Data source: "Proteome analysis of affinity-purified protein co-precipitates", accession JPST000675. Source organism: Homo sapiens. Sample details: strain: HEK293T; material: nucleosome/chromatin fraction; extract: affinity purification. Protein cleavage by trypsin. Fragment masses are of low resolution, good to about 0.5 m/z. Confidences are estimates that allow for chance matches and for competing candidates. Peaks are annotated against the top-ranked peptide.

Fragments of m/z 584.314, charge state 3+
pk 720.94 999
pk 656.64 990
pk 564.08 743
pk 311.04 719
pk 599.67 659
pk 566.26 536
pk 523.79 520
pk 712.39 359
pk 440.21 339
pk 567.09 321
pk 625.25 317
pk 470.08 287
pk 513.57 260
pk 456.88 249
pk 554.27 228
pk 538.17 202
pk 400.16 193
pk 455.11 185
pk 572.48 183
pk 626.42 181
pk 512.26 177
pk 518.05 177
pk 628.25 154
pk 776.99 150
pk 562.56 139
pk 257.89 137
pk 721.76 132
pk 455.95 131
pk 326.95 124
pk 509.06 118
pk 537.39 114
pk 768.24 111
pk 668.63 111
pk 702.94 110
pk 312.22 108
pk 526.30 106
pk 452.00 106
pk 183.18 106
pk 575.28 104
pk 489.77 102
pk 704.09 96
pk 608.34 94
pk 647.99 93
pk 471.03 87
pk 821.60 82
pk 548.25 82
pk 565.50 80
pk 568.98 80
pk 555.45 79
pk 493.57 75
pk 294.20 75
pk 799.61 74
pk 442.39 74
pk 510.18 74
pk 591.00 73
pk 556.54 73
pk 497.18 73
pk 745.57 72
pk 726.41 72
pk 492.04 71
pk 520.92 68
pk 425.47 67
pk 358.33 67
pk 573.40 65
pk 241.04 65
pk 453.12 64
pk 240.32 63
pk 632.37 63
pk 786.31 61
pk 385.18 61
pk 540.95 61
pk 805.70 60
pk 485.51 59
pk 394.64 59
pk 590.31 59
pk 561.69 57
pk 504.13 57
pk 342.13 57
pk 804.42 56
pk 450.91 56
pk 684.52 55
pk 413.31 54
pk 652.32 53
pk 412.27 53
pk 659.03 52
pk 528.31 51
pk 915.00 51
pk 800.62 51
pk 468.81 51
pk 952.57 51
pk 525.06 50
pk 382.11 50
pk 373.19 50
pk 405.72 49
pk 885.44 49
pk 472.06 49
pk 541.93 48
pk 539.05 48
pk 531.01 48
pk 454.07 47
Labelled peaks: {"538.17": "y4", "652.32": "y5", "326.95": "y5²⁺", "456.88": "y7²⁺", "513.57": "y8²⁺", "564.08": "y9²⁺", "599.67": "y10²⁺", "656.64": "y11²⁺", "720.94": "y12²⁺", "523.79": "y13³⁺", "183.18": "b2", "311.04": "b3", "440.21": "b4", "554.27": "b5", "625.25": "b6", "726.41": "b7", "952.57": "b9", "400.16": "y10³⁺ or y6²⁺", "539.05": "y4 13C", "555.45": "b5 13C"}
Possible sequences:
- [Gln->pyro-Glu]-QAQENATLLFNIHLR [0.99]
Chemical formula: C78H123N23O23
Theoretical neutral mass: 1749.9162 Da
Bond coverage: 10 of 14
Observed mass: 1749.920 Da